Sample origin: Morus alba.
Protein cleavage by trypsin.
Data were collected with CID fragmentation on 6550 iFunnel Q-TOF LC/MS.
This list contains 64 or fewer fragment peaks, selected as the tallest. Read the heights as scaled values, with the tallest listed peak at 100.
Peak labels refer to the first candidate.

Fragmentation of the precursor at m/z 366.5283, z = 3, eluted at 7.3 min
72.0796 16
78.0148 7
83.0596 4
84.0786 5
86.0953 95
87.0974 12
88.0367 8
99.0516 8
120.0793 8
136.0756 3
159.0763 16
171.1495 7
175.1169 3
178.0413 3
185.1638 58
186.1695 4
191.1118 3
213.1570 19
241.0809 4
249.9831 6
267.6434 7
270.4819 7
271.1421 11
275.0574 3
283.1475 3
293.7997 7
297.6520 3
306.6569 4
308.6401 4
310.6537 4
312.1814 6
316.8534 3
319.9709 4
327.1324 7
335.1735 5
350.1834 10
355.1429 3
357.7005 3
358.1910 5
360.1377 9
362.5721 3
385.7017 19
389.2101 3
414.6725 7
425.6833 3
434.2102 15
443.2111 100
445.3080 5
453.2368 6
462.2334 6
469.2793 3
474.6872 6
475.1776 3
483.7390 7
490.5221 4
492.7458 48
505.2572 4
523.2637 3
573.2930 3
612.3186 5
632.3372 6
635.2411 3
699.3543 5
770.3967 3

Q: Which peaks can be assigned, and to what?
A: 175.1169 y1 +R, 271.1421 y4^2 +HTQ, 612.3186 y5 +A, 699.3543 y6 +S, 350.1834 y6^2, 770.3967 y7 +A, 385.7017 y7^2, 443.2111 y8^2 +D, 492.7458 y9^2 +V, 213.1570 b2 +IV, 462.2334 b9^2, 523.2637 y4-H2O, 434.2102 y8-H2O^2, 483.7390 y9-H2O^2, 185.1638 a2, 159.0763 internal AS, 72.0796 imm V, 86.0953 imm L/I, 87.0974 imm L/I+i, 186.1695 a2+i

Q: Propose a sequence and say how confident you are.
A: IVDASAHTQR
Certainty: 0.99